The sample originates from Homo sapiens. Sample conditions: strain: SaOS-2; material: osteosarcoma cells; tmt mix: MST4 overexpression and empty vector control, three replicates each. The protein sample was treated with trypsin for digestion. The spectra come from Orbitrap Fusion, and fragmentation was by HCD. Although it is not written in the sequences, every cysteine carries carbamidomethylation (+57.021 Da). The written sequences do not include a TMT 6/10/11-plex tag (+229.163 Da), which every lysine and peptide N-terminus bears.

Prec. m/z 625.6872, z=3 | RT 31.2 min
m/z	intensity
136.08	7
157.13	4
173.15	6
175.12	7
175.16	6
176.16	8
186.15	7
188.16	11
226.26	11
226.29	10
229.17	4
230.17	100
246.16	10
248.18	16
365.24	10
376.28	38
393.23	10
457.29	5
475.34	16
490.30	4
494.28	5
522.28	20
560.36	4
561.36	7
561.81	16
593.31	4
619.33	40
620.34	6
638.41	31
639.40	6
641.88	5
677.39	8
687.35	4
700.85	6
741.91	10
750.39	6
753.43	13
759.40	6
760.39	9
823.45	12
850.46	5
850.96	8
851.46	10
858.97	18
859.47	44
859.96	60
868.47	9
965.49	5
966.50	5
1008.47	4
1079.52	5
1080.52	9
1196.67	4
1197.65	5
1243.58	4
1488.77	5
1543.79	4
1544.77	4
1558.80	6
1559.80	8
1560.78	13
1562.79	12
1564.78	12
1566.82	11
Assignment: YEAGKDDYVK
Reliability: 99%
Mods: only the fixed ones
Elemental formula: C77[13C]12H138N15[15N]3O25
Monoisotopic mass: 1874.0394 Da
Share of listed intensity explained: 46%
Cleavages seen: 8 of 9
Observed mass: 1874.040 Da
Stretches of unproven order: G4-K5
Fragment assignments: 230.17 [cleaved tag]; 619.33 [b7 2+]; 376.28 [y1]; 638.41 [y3]; 522.28 [b2]; 561.81 [b6 2+]; 475.34 [y2]; 753.43 [y4]; 393.23 [b1]; 741.91 [y9 2+]; 365.24 [a1]; 868.47 [y5]; 677.39 [y8 2+]; 136.08 [imm(Y)]; 700.85 [b8 2+]; 750.39 [b9 2+]; 641.88 [y7 2+]; 494.28 [a2]; 593.31 [b3]